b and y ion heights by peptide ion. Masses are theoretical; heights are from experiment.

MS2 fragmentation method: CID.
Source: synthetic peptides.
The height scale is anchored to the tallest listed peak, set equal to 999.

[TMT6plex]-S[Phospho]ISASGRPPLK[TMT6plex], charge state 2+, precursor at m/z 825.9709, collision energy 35
    (683.465 999) (y4)
    (376.276 549) (y1)
    (968.476 450) (b7)
    (1275.666 420) (b10)
    (1141.689 370) (y9)
    (627.890 260) (y10^2+)
    (638.337 230) (b10^2+)
    (983.620 230) (y7)
    (812.375 190) (b6)
    (1054.657 190) (y8)
    (668.322 150) (b4)
    (896.588 150) (y6)
    (586.413 140) (y3)
    (1254.773 140) (y10)
    (755.354 130) (b5)
    (397.169 110) (b1)
    (597.285 90) (b3)
    (492.314 80) (y7^2+)
    (571.348 70) (y9^2+)
    (581.795 70) (b9^2+)
    (489.360 60) (y2)
    (527.832 40) (y8^2+)
    (448.798 20) (y6^2+)
    (510.253 20) (b2)
    (839.566 20) (y5)
    (1065.529 10) (b8)

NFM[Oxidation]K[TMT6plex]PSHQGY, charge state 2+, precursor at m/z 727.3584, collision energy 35
    (608.311 999) (b8^2+)
    (688.305 717) (y6)
    (766.412 565) (b4)
    (636.821 369) (b9^2+)
    (596.803 282) (y8^2+)
    (670.337 239) (y9^2+)
    (1087.556 239) (b7)
    (544.281 217) (b7^2+)
    (1045.563 130) (y7)
    (504.220 109) (y4)
    (950.497 87) (b6)
    (367.161 65) (y3)
    (591.252 65) (y5)
    (523.285 43) (y7^2+)
    (344.656 22) (y6^2+)
    (1192.598 22) (y8)

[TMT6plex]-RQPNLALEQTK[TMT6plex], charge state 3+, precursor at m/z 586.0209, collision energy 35
    (455.277 999) (b6^2+)
    (511.819 877) (b7^2+)
    (576.340 788) (b8^2+)
    (640.370 744) (b9^2+)
    (477.323 710) (y2)
    (605.382 644) (y3)
    (734.425 577) (y4)
    (376.276 566) (y1)
    (690.893 366) (b10^2+)
    (363.216 311) (b4^2+)
    (847.509 266) (y5)
    (419.758 222) (b5^2+)
    (909.547 155) (b6)
    (918.546 100) (y6)
    (1022.631 89) (b7)
    (838.510 78) (b5)
    (1031.630 78) (y7)
    (1151.673 78) (b8)
    (386.271 67) (b1)
    (514.330 67) (b2)
    (573.340 67) (y8^2+)
    (685.896 67) (y10^2+)
    (725.426 55) (b4)
    (621.866 44) (y9^2+)
    (257.669 33) (b2^2+)
    (459.777 33) (y6^2+)
    (516.319 33) (y7^2+)
    (1242.725 33) (y9)
    (306.195 22) (b3^2+)
    (611.383 22) (b3)
    (303.195 11) (y3^2+)
    (424.258 11) (y5^2+)
    (1279.732 11) (b9)

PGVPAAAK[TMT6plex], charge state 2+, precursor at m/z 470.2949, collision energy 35
    (343.724 999) (y5^2+)
    (686.440 809) (y5)
    (254.150 280) (b3)
    (518.350 190) (y3)
    (447.313 180) (y2)
    (155.081 170) (b2)
    (376.276 120) (y1)
    (393.258 80) (y6^2+)
    (493.277 80) (b6)
    (589.387 80) (y4)
    (422.240 50) (b5)
    (564.314 50) (b7)
    (351.203 30) (b4)

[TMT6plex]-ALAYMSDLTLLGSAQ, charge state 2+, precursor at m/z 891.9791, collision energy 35
    (1421.791 999) (b11)
    (1308.707 620) (b10)
    (475.251 413) (y5)
    (1094.575 413) (b8)
    (1195.623 413) (b9)
    (362.167 275) (y4)
    (779.432 241) (b5)
    (588.335 207) (y6)
    (689.383 172) (y7)
    (1478.813 172) (b12)
    (1565.845 172) (b13)
    (648.392 138) (b4)
    (981.491 138) (b7)
    (485.328 103) (b3)
    (1004.526 103) (y10)
    (414.291 69) (b2)
    (802.467 69) (y8)
    (866.464 69) (b6)
    (1135.566 69) (y11)
    (1298.630 69) (y12)
    (1636.882 69) (b14)

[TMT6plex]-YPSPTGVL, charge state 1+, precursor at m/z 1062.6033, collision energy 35
    (931.509 999) (b7)
    (670.377 789) (y7)
    (577.318 340) (b3)
    (393.234 310) (b1)
    (486.292 310) (y5)
    (832.440 310) (b6)
    (775.419 180) (b5)
    (490.286 40) (b2)
    (573.324 40) (y6)
    (674.371 10) (b4)

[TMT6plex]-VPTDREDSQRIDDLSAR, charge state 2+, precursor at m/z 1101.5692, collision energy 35
    (1014.513 999) (b16^2+)
    (1042.537 999) (b7)
    (561.299 959) (y5)
    (446.272 559) (y4)
    (642.366 559) (b4)
    (1160.602 519) (y10)
    (1641.839 519) (b12)
    (927.510 200) (b6)
    (1560.772 200) (y13)
    (821.423 160) (b12^2+)
    (1756.866 160) (b13)
    (1275.629 120) (y11)
    (780.890 80) (y13^2+)
    (878.937 80) (b13^2+)
    (937.454 80) (y16^2+)
    (1073.570 80) (y9)
    (1257.627 80) (b9)
    (798.467 40) (b5)
    (935.479 40) (b14^2+)
    (945.511 40) (y8)
    (978.995 40) (b15^2+)

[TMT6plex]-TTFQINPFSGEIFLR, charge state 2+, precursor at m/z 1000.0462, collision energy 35
    (1065.573 999) (y9)
    (934.520 969) (b6)
    (1179.616 969) (y10)
    (707.393 829) (b4)
    (820.477 539) (b5)
    (1292.700 500) (y11)
    (821.452 330) (y7)
    (548.355 260) (y4)
    (579.334 250) (b3)
    (1420.758 230) (y12)
    (1451.737 200) (b11)
    (1668.874 200) (y14)
    (1567.827 180) (y13)
    (432.266 170) (b2)
    (968.520 170) (y8)
    (734.420 120) (y6)
    (1178.641 110) (b8)
    (331.218 90) (b1)
    (1564.821 90) (b12)
    (1824.973 90) (b14)
    (1265.673 70) (b9)
    (1711.889 60) (b13)
    (435.271 50) (y3)
    (677.398 30) (y5)
    (1031.572 30) (b7)
    (1322.694 30) (b10)
    (533.290 20) (y9^2+)

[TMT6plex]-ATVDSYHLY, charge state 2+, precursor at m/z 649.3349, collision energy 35
    (502.256 999) (b7^2+)
    (558.798 619) (b8^2+)
    (866.446 330) (b6)
    (616.350 120) (b4)
    (501.323 50) (b3)
    (682.320 50) (y5)
    (1003.505 50) (b7)
    (432.224 40) (y3)
    (703.382 30) (b5)
    (295.165 10) (y2)

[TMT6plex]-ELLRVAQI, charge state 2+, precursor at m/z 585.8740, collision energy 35
    (520.327 999) (b7^2+)
    (472.297 289) (b2)
    (456.297 200) (b6^2+)
    (812.535 155) (y7)
    (359.213 133) (b1)
    (371.245 111) (b4^2+)
    (699.451 111) (y6)
    (331.198 44) (y3)
    (420.779 44) (b5^2+)
    (260.160 22) (y2)
    (430.266 22) (y4)
    (741.482 22) (b4)
    (911.588 22) (b6)
    (1039.646 22) (b7)

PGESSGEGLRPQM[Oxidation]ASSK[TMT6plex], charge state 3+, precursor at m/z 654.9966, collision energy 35
    (840.433 999) (y14^2+)
    (753.401 958) (y12^2+)
    (796.917 918) (y13^2+)
    (933.465 612) (y16^2+)
    (904.954 571) (y15^2+)
    (575.316 530) (y8^2+)
    (497.265 387) (y7^2+)
    (724.890 306) (y11^2+)
    (660.369 204) (y10^2+)
    (970.459 204) (b10)
    (284.124 184) (b3)
    (550.340 184) (y3)
    (621.377 184) (y4)
    (631.858 163) (y9^2+)
    (644.252 143) (b7)
    (463.308 122) (y2)
    (896.471 122) (y6)
    (371.156 102) (b4)
    (485.733 82) (b10^2+)
    (598.289 82) (b12^2+)
    (707.325 82) (b14^2+)
    (814.358 82) (b9)
    (376.276 61) (y1)
    (458.188 61) (b5)
    (750.841 61) (b15^2+)
    (768.412 61) (y5)
    (671.806 41) (b13^2+)
    (993.524 41) (y7)
    (534.259 20) (b11^2+)
    (701.274 20) (b8)
    (794.357 20) (b16^2+)

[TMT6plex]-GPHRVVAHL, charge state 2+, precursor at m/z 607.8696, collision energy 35
    (542.322 999) (b8^2+)
    (473.793 178) (b7^2+)
    (946.578 144) (b7)
    (438.274 133) (b6^2+)
    (269.161 100) (y2)
    (875.541 78) (b6)
    (928.548 78) (y8)
    (521.303 67) (b3)
    (340.198 55) (y3)
    (439.266 44) (y4)
    (464.777 44) (y8^2+)
    (677.404 44) (b4)
    (339.206 33) (b4^2+)
    (538.335 33) (y5)
    (776.473 33) (b5)
    (287.192 22) (b1)
    (388.740 22) (b5^2+)
    (416.251 22) (y7^2+)
    (694.436 22) (y6)
    (831.495 11) (y7)

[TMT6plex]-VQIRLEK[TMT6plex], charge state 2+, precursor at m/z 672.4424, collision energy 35
    (376.276 999) (y1)
    (968.609 912) (b6)
    (618.402 709) (y3)
    (484.808 463) (b6^2+)
    (1015.646 348) (y6)
    (457.297 333) (b2)
    (726.482 290) (b4)
    (329.239 275) (b1)
    (774.503 217) (y4)
    (570.381 203) (b3)
    (505.318 188) (y2)
    (508.327 130) (y6^2+)
    (839.566 116) (b5)
    (887.588 116) (y5)
    (444.297 72) (y5^2+)
    (363.745 58) (b4^2+)
    (420.287 29) (b5^2+)

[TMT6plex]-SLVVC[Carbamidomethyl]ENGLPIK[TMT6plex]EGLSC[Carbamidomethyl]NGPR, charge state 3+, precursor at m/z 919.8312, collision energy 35
    (778.924 999) (y12^2+)
    (1115.069 599) (y18^2+)
    (529.355 549) (b3)
    (860.404 500) (y8)
    (1201.645 500) (b9)
    (628.423 450) (b4)
    (1556.842 450) (y12)
    (1088.561 400) (b8)
    (949.545 350) (b13^2+)
    (863.977 300) (y14^2+)
    (1164.604 300) (y19^2+)
    (1292.187 300) (b20^2+)
    (430.286 250) (b2)
    (788.454 250) (b5)
    (989.447 250) (y9)
    (1065.535 250) (y17^2+)
    (1078.114 250) (b16^2+)
    (673.856 200) (y10^2+)
    (835.466 200) (y13^2+)
    (1031.539 200) (b7)
    (1034.597 200) (b15^2+)
    (317.202 150) (b1)
    (690.299 150) (y6)
    (978.055 150) (b14^2+)
    (985.520 150) (y16^2+)
    (1221.146 150) (y20^2+)
    (402.195 100) (y7^2+)
    (603.267 100) (y5)
    (1215.150 100) (b18^2+)
    (1243.661 100) (b19^2+)
    (1346.705 100) (y10)
    (730.398 50) (y11^2+)
    (803.383 50) (y7)